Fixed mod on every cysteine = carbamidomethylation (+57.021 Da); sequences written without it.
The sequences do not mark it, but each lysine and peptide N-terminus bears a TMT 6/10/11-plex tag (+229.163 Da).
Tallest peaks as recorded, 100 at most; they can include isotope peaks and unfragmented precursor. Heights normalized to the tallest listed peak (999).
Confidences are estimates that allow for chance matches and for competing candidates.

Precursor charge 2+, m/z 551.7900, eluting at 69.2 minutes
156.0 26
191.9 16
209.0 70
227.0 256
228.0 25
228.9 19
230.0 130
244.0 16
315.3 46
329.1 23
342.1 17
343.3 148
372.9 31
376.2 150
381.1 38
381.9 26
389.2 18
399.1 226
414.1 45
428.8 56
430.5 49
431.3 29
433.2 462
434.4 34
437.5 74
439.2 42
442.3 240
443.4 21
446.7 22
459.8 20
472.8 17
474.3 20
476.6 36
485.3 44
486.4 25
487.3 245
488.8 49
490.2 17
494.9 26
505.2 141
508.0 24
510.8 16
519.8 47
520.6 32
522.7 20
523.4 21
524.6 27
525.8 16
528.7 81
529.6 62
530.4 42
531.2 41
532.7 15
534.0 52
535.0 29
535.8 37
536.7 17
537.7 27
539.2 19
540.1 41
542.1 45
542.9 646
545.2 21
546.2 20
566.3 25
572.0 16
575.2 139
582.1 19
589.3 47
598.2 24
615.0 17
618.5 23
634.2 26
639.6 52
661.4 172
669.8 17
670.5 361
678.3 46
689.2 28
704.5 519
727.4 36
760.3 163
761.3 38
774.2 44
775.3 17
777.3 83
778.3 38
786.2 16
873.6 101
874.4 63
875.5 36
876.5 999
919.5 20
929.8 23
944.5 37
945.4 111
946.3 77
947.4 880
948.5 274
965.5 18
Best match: VLFDGDAH
Est. probability: 0.99
Modified residues: only the fixed ones; Monoisotopic mass: 1101.5658 Da; Mass error: -0.3 ppm; Explained intensity: 49%; Source protein: Mucin-2 (Fcgbp, E9Q9C6); Organism: Mus musculus; Residues the ladder does not order: G5-D6
Ion assignments: 156.0 y1, 227.0 y2, 329.1 b1, 399.1 y4, 442.3 b2, 443.4 b2 isotope, 542.9 precursor-H2O 2+, 589.3 b3, 661.4 y6, 704.5 b4, 774.2 y7, 775.3 y7 isotope, 876.5 b6, 947.4 b7, 948.5 b7 isotope

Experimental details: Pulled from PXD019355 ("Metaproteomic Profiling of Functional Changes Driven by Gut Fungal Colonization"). The origin of the sample is Mus musculus. The sample: material: jejunal tissue. Proteolysis: trypsin. The instrument was Orbitrap Fusion Lumos, and the fragmentation method was CID. Fragments were measured at unit resolution, so match them within 0.5 m/z.